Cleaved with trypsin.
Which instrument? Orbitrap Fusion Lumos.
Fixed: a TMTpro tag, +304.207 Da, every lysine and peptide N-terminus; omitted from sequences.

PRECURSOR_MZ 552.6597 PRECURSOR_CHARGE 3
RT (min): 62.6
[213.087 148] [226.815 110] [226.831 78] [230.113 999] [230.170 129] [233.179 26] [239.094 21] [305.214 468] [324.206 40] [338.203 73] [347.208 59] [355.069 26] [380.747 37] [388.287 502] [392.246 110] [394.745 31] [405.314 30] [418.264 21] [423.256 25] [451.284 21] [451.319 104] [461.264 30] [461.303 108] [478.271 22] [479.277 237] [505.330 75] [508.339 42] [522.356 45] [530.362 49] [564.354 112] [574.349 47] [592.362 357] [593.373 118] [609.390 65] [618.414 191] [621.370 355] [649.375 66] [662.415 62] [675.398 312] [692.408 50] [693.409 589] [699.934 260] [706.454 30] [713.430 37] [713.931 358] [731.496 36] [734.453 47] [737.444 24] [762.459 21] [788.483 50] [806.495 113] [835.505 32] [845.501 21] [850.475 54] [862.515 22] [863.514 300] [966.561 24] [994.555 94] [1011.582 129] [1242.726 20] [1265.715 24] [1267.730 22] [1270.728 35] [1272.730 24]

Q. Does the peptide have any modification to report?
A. No, none.

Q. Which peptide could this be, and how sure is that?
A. SSLTIGMKPN, 0.99

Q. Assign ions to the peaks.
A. y2-NH3 at 213.087 | y2 at 230.113 | tag ion at 305.214 | b1 at 392.246 | a2 at 451.284 | b2-H2O at 461.264 | b2 at 479.277 | int KP at 530.362 | b3-H2O at 574.349 | b3 at 592.362 | int GMK at 621.370 | y3 at 662.415 | b4-H2O at 675.398 | b4 at 693.409 | b8²⁺ at 713.931 | int IGMK at 734.453 | b9²⁺ at 762.459 | b5-H2O at 788.483 | b5 at 806.495 | b6-H2O at 845.501 | y5 at 850.475 | b6 at 863.514 | a7 at 966.561 | b7 at 994.555